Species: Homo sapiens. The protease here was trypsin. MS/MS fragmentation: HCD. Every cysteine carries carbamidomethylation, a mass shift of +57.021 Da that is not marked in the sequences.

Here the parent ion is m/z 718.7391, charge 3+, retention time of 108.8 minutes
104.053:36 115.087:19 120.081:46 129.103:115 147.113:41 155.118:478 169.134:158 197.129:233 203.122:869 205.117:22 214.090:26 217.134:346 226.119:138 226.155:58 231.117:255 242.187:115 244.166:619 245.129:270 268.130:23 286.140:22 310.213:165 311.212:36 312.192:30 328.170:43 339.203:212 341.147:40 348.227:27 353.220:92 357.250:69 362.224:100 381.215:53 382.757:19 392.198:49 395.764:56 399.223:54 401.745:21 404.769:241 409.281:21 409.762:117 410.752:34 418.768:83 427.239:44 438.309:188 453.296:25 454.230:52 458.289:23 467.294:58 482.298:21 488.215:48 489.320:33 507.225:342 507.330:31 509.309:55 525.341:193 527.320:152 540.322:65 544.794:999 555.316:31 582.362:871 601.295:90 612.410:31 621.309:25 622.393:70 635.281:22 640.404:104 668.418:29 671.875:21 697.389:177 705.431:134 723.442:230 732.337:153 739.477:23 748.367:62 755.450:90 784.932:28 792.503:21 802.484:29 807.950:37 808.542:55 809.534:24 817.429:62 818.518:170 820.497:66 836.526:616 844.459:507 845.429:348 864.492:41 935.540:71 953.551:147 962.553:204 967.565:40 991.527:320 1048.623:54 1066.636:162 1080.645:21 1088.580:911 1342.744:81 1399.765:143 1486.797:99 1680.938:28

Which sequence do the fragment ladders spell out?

The 3+ precursor ion, m/z 718.7391, has neutral mass 2153.195 Da.

The y series goes from the C-terminus, and its starting value is water plus a proton (19.018):
y1 147.113: +128.095 = K
y2 244.166: +97.053 = P
y3 357.250: +113.084 = L/I
y5 582.362: +225.112 = a gap, perhaps P + Q
y6 697.389: +115.027 = D
y7 844.459: +147.070 = F
y8 991.527: +147.068 = F
y9 1088.580: +97.053 = P
y? 1399.765: +311.185 = a stretch of undetermined residues
y? 1486.797: +87.032 = S
From the last y ion to the intact peptide (MH+): 667.41 = a stretch of undetermined residues

b series, N-terminal end first, starting from the mass of a proton (1.007):
b2 231.117: +230.110 = a gap, perhaps E + T, or M + V
b3 328.170: +97.053 = P
b4 427.239: +99.069 = V
b5 540.322: +113.083 = L/I
b6 668.418: +128.096 = K
b7 755.450: +87.032 = S
b9 953.551: +198.101 = a gap, perhaps P + T
b10 1066.636: +113.085 = L/I

From these steps alone: <gap 230.110>PVLKS<gap 198.101>LPFFD<gap 225.112>LPK. L stands for leucine or isoleucine, which have the same mass.

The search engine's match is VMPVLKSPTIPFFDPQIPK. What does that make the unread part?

230.110 Da is VM, whose residues add up to 230.109.
198.101 Da is PT, whose residues add up to 198.100.
225.112 Da is PQ, whose residues add up to 225.111.
Peptide mass: 2153.196 Da (calculated).

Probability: 99%
Assignments: y1+ (147.113) | y2+ (244.166) | y3+ (357.250) | y5+ (582.362) | y6+ (697.389) | y7+ (844.459) | y8+ (991.527) | y9+ (1088.580) | y9++ (544.794) | y12+ (1399.765) | y13+ (1486.797) | y14++ (807.950) | y15++ (864.492) | y17++ (962.553) | b2+ (231.117) | b3+ (328.170) | b4+ (427.239) | b5+ (540.322) | b6+ (668.418) | b7+ (755.450) | b9+ (953.551) | b10+ (1066.636) | y1-H2O+ (129.103) | y2-H2O+ (226.155) | b9-H2O+ (935.540) | b10-H2O+ (1048.623) | a2+ (203.122) | internal PV-CO (169.134) | internal PV (197.129) | internal PF-CO (217.134) | internal PQ (226.119) | internal LK (242.187) | internal PF (245.129) | internal SPT-H2O (268.130) | internal SPT (286.140) | internal PVL (310.213) | internal PTI (312.192) | internal PQI (339.203) | internal DPQ (341.147) | internal PFF (392.198) | internal SPTI (399.223) | internal PVLK (438.309) | internal DPQI (454.230) | internal FDPQ (488.215) | internal PFFD (507.225) | internal PVLKS (525.341) | internal PVLKSP (622.393) | internal PFFDPQ (732.337) | M immonium (104.053) | F immonium (120.081)